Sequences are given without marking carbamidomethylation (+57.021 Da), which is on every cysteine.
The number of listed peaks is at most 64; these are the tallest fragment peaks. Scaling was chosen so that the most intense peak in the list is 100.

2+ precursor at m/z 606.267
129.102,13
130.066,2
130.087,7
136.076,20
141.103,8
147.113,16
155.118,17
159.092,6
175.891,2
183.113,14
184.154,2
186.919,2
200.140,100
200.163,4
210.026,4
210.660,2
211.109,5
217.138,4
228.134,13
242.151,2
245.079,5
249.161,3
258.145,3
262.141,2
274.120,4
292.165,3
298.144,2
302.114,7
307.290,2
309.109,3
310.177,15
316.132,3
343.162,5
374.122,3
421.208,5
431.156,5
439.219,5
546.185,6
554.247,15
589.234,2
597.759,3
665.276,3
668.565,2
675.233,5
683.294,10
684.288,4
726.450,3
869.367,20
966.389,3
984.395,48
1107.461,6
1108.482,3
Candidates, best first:
- NIDWEDEYK	0.99
PTMs: none | Elemental formula: C54H74N12O20 | Calculated mass: 1210.5142 Da | Explained intensity: 76% | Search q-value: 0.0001 | Precursor neutral mass: 1210.519 Da
What each peak is: 147.113: y1, 310.177: y2, 439.219: y3, 554.247: y4, 683.294: y5, 869.367: y6, 984.395: y7, 228.134: b2, 343.162: b3, 129.102: y1-H2O, 130.087: y1-NH3, 292.165: y2-H2O, 421.208: y3-H2O, 665.276: y5-H2O, 966.389: y7-H2O, 211.109: b2-NH3, 200.140: a2, 245.079: internal ED, 274.120: internal DW-CO, 302.114: internal DW, 316.132: internal WE, 374.122: internal EDE, 431.156: internal DWE, 546.185: internal DWED, 136.076: imm Y, 159.092: imm W

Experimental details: Conditions of this sample: organism: Plasmodium falciparum; strain: NF54; extract: streptavidin pull-down of biotinylated proteins; method: nanoLC-MS/MS Orbitrap Exploris 480 DDA positive mode. Protein cleavage by trypsin. Ion dissociation was performed by HCD.